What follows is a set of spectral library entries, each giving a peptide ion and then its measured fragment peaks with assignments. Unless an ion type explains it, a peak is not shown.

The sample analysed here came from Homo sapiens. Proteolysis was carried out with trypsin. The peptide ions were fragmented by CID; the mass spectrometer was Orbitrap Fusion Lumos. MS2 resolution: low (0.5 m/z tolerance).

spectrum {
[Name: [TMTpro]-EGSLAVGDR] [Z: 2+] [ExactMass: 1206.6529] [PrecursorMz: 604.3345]
peak_mz, Rel. Int., annotation
175.1, 15, y1+
330.2, 13, y3-NH3+
347.1, 8, y3+
429.2, 10, y4-NH3+
434.2, 31, b1+
446.3, 5, y4+
517.2, 7, y5+
578.4, 10, b3+
579.3, 4, b3+ isotope
595.4, 74, prec-H2O++
630.3, 4, y6+
691.4, 16, b4+
717.3, 4, y7+
762.4, 43, b5+
763.4, 5, b5+ isotope
774.4, 43, y8+
775.2, 13, y8+ isotope
861.5, 37, b6+
862.5, 9, b6+ isotope
918.6, 6, b7+
1033.6, 100, b8+
1034.5, 25, b8+ isotope
}
Confidence: very strong, 99%

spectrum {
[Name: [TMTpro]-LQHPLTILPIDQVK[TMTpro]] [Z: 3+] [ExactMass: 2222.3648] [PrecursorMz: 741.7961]
peak_mz, Rel. Int., annotation
451.3, 22, y1+
452.3, 6, y1+ isotope
502.5, 25, y6++
545.2, 17, b7-H2O++
550.4, 12, y2+
551.4, 3, y2+ isotope
554.5, 19, b7++
611.1, 100, b8++
678.5, 8, y3+
683.3, 10, b3+
684.4, 5, b3+ isotope
771.1, 7, y11++
773.6, 10, b11++
793.5, 8, y4+
837.8, 17, b12++
887.3, 24, b13++
906.5, 3, y5+
976.6, 2, b6-H2O+
1003.6, 59, y6+
1004.5, 31, y6+ isotope
1116.7, 8, y7+
1117.6, 4, y7+ isotope
1220.8, 14, b8+
1221.7, 8, b8+ isotope
}
Confidence: very strong, 99%

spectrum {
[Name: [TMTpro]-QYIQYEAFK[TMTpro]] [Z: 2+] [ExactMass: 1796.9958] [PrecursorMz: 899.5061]
peak_mz, Rel. Int., annotation
433.2, 58, b1+
451.3, 91, y1+
568.4, 15, a2+
596.4, 72, b2+
597.4, 11, b2+ isotope
598.4, 77, y2+
669.4, 73, y3+
670.3, 10, y3+ isotope
681.3, 17, a3+
709.3, 89, b3+
710.4, 14, b3+ isotope
780.4, 12, y4-H2O+
798.5, 57, y4+
837.5, 72, b4+
838.5, 11, b4+ isotope
890.8, 97, prec-H2O++
961.5, 61, y5+
962.4, 11, y5+ isotope
1000.5, 66, b5+
1001.4, 12, b5+ isotope
1071.5, 14, y6-H2O+
1072.6, 35, y6-NH3+
1073.5, 10, y6-NH3+ isotope
1089.6, 100, y6+
1090.6, 26, y6+ isotope
1129.6, 90, b6+
1130.5, 17, b6+ isotope
1200.6, 66, b7+
1201.6, 19, b7+ isotope
1202.7, 56, y7+
1203.8, 19, y7+ isotope
1347.7, 79, b8+
1348.8, 28, b8+ isotope
1365.7, 98, y8+
1366.7, 31, y8+ isotope
}
Confidence: very strong, 99%

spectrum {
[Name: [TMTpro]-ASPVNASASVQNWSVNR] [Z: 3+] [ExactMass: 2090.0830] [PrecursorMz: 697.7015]
peak_mz, Rel. Int., annotation
272.1, 3, y2-NH3+
289.2, 13, y2+
376.3, 4, b1+
388.2, 13, y3+
422.7, 12, b6++
463.3, 3, b2+
475.2, 41, y4+
476.2, 12, y4+ isotope
492.9, 28, b8-H2O++ or y8-H2O++
502.0, 10, y8++ or b8++
536.4, 39, b9-H2O++ or y9-H2O++
545.5, 13, y9++ or b9++
580.9, 4, y10++
586.0, 60, b10-H2O++
659.4, 7, b4+
661.4, 12, y5+
662.4, 5, y5+ isotope
692.0, 15, prec-H2O+++
716.0, 14, b12++
716.8, 6, y13++
773.4, 4, b5+
775.4, 19, y6+
809.2, 100, b13++
843.5, 4, b14-H2O++
844.5, 7, b6+
845.5, 3, b6+ isotope
852.7, 14, b14++
886.4, 3, y7-NH3+
893.2, 21, b15-H2O++
903.4, 32, y7+
904.4, 15, y7+ isotope
1002.5, 12, y8+ or b8+
1089.5, 14, y9+ or b9+
}
Confidence: very strong, 99%